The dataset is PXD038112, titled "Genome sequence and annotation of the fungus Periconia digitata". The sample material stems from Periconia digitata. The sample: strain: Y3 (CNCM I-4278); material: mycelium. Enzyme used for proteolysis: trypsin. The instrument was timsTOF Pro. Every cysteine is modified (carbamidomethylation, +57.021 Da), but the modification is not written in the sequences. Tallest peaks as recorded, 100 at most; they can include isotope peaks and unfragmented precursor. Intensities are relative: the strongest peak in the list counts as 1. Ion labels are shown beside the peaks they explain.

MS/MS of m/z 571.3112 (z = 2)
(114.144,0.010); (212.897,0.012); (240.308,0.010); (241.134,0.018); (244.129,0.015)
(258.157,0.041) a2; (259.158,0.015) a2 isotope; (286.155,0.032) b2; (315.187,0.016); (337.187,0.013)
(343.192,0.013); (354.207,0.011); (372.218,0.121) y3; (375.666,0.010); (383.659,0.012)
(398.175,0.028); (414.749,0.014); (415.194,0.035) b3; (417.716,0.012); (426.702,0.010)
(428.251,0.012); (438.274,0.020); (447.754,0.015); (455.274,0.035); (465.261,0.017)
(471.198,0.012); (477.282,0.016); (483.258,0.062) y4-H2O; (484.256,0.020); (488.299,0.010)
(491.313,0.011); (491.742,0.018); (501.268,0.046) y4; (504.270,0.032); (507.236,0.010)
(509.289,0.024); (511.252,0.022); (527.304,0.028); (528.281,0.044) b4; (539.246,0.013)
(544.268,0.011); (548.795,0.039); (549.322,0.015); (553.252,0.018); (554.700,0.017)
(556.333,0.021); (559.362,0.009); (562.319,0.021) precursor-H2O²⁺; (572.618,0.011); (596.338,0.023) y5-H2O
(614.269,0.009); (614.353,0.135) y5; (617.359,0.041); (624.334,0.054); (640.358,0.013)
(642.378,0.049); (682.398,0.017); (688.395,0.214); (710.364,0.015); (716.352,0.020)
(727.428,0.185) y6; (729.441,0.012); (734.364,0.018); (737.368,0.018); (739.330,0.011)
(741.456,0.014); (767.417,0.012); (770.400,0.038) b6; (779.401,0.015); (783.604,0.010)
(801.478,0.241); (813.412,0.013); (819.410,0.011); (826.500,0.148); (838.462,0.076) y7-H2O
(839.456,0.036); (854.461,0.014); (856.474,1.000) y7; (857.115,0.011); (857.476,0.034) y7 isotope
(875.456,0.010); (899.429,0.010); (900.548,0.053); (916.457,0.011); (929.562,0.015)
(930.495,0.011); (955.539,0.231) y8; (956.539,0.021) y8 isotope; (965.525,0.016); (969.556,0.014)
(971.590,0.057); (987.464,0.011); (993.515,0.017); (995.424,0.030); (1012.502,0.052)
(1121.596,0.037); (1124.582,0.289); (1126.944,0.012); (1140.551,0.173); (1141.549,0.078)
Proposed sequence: WVEILEPQK, probability 0.99
Chemical formula: C54H84N12O15
Precursor error: -8.8 ppm
Species: Periconia digitata
Order taken from the database: P7-K9